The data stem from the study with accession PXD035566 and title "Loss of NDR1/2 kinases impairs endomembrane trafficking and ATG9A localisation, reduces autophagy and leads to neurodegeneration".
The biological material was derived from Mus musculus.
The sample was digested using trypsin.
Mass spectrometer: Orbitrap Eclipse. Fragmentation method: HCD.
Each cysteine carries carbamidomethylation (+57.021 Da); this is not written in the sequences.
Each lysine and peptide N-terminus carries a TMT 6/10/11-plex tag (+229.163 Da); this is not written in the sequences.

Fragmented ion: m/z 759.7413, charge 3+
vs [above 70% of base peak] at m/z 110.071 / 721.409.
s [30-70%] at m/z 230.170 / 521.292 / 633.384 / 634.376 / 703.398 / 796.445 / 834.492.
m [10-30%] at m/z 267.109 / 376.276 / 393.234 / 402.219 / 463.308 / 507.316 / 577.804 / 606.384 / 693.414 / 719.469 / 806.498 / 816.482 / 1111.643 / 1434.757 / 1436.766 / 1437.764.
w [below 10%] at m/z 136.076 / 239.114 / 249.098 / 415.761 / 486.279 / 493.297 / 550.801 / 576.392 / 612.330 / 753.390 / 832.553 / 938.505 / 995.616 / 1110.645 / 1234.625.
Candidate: GDARPAEIDSLW(+31.99)EISK, possible, 40%
Peaks accounted for:
m/z 230.170: whole tag
m/z 376.276: y1+
m/z 577.804: b9++
m/z 463.308: y2+
m/z 402.219: b2+
m/z 612.330: b4-NH3+
m/z 576.392: y3+
m/z 938.505: y14++